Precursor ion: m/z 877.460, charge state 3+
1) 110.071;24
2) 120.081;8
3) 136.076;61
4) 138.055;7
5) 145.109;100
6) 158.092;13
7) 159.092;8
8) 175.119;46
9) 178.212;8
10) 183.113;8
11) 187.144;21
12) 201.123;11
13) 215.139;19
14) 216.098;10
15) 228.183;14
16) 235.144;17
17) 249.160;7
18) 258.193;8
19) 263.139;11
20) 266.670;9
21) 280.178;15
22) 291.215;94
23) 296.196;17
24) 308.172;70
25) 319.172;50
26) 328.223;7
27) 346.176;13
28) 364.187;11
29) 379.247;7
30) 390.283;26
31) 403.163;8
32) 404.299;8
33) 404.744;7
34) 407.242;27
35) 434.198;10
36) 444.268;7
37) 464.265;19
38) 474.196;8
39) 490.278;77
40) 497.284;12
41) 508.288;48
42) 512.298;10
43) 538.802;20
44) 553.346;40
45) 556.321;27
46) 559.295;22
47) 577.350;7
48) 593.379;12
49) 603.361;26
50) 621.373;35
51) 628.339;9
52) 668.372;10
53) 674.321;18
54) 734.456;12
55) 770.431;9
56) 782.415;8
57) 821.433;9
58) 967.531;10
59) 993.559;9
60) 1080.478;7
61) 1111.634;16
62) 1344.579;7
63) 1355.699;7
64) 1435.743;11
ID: [iTRAQ4plex]-YVTLIYTNYEN[Deamidated]GK[iTRAQ4plex]NDYVK[iTRAQ4plex]
Estimated confidence: 98%
PTMs: an iTRAQ 4-plex tag on the N-terminus, deamidation on N11, an iTRAQ 4-plex tag on K13 and an iTRAQ 4-plex tag on K18
Monoisotopic mass: 2629.3641 Da
Bonds covered: 12 of 17
Neutral mass: 2629.358 Da
Fragment ions: Imm-Y at 136.076; intact tag at 145.109; int VT-H2O at 183.113; int TL-CO at 187.144; int VT at 201.123; int TL at 215.139; int TN at 216.098; int YV-CO at 235.144; int YV at 263.139; a1 at 280.178; y1 at 291.215; b1 at 308.172; int TLI at 328.223; a2 at 379.247; y2 at 390.283; b2 at 407.242; int GK[iTRAQ4plex]N at 444.268; b3-H2O at 490.278; b3 at 508.288; y3 at 553.346; y7++ at 556.321; int N[Deamidated]GK[iTRAQ4plex]N at 559.295; a4 at 593.379; b4-H2O at 603.361; b4 at 621.373; y4 at 668.372; b5 at 734.456; y5 at 782.415; y7 at 1111.634; y9 at 1355.699

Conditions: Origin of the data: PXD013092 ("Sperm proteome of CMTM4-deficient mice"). Derived from Mus musculus. Enzyme used for proteolysis: trypsin. For these measurements the instrument was Q Exactive.